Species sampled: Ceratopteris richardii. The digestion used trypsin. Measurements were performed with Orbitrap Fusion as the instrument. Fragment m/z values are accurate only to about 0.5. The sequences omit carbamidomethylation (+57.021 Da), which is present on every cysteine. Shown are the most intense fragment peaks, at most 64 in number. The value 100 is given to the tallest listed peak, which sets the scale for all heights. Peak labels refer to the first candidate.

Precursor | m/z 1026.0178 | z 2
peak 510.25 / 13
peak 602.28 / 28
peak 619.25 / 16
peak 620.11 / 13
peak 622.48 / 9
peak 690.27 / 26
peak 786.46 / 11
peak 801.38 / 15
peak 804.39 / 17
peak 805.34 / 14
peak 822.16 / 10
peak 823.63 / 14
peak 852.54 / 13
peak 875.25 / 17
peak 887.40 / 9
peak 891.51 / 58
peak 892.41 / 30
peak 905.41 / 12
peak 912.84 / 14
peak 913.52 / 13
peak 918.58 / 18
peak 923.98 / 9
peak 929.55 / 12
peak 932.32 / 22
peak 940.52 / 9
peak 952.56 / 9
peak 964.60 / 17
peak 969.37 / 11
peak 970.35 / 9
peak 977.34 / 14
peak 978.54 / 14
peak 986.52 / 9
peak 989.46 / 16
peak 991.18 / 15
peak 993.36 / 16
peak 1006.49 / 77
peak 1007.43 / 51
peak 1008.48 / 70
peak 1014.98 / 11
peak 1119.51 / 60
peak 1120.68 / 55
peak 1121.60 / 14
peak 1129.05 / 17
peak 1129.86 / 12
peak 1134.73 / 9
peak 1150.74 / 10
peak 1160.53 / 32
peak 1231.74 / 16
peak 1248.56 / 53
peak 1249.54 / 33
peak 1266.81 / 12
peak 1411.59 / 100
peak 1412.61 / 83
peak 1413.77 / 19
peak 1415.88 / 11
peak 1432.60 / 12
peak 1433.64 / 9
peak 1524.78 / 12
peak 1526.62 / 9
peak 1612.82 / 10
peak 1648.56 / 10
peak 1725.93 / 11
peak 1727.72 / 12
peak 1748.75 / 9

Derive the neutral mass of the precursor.
With 1.00728 as the proton mass, (m/z − 1.00728) × 2 = 2050.021 Da.

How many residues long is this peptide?
18 residues.

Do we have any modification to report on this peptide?
Nope.

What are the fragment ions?
619.25	y5
690.27	y6
804.39	y7
891.51	y8
1006.49	y9
1119.51	y10
1248.56	y11
1411.59	y12
1524.78	y13
912.84	y16 2+
969.37	y17 2+
1160.53	b10
1432.60	b13
602.28	y5-NH3
510.25	b5-NH3
786.46	b7-NH3
892.41	y8 isotope
1007.43	y9 isotope
1249.54	y11 isotope
1412.61	y12 isotope
1433.64	b13 isotope

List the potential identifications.
LLVNSIYELDSNATDDLR, high